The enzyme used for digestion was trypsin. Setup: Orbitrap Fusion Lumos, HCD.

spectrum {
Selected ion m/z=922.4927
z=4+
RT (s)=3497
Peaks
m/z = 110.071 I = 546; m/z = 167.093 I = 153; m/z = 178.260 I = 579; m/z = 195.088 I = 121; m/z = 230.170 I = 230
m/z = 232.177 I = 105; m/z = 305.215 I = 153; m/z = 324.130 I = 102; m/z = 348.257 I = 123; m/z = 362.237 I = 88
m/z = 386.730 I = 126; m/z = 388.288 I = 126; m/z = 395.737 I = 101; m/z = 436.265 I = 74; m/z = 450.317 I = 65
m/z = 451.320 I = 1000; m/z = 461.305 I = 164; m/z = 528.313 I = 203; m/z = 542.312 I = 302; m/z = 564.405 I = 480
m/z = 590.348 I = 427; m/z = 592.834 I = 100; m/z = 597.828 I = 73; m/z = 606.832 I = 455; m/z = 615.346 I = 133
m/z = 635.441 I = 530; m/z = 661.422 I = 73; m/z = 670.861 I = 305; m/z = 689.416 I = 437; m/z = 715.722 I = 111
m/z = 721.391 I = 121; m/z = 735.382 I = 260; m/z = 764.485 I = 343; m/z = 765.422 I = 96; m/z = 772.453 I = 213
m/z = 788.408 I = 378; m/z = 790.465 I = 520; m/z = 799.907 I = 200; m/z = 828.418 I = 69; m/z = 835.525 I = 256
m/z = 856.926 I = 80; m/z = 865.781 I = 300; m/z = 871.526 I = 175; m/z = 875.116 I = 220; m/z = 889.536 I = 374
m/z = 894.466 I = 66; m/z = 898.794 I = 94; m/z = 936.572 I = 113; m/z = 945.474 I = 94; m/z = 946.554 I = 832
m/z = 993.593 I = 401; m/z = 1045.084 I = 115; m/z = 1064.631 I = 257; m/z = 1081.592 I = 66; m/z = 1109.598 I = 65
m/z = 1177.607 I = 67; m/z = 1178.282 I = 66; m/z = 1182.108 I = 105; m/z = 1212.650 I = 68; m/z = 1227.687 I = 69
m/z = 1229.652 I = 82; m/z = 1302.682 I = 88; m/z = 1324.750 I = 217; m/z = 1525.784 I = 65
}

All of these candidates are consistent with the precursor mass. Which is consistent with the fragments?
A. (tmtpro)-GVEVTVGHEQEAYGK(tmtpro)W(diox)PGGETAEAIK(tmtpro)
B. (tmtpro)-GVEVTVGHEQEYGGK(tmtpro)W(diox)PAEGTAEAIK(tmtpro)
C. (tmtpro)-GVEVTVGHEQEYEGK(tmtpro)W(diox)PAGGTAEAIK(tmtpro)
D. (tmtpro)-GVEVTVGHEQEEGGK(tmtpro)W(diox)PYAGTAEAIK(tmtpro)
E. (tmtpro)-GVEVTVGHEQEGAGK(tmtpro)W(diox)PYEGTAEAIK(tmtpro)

D fits best. Counting the matched b and y ions gives 20 for A, 22 for B, 22 for C, 33 for D and 22 for E.

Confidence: 0.90
Labelled peaks: 451.32 = y1; 946.55 = b7; 110.07 = immonium H; 635.44 = y3; 790.47 = b5; 564.41 = y2; 606.83 = b9^2; 689.42 = b4; 590.35 = b3; 993.59 = y7; 788.41 = b16^3; 889.54 = b6; 764.49 = y4; 670.86 = b10^2; 542.31 = b8^2; 735.38 = b11^2; 1064.63 = y8; 835.53 = y5; 875.12 = b18^3; 1324.75 = y10; 772.45 = b5-H2O; 799.91 = b12^2; 871.53 = b6-H2O; 461.31 = b2; 305.22 = tag ion; 167.09 = internal GH-CO; 195.09 = internal GH; 1045.08 = y14^2; 936.57 = y6; 715.72 = b15^3; 1182.11 = b16^2; 324.13 = internal GHE; 765.42 = internal GGK(tmtpro)W(diox); 898.79 = b19^3; 362.24 = b1; 1302.68 = y18^2; 1229.65 = y17-NH3^2; 856.93 = b14^2; 597.83 = b9-H2O^2; 661.42 = a4; 1227.69 = y9; 828.42 = b13^2; 1212.65 = b9; 1525.78 = y11-NH3; 1109.60 = y15^2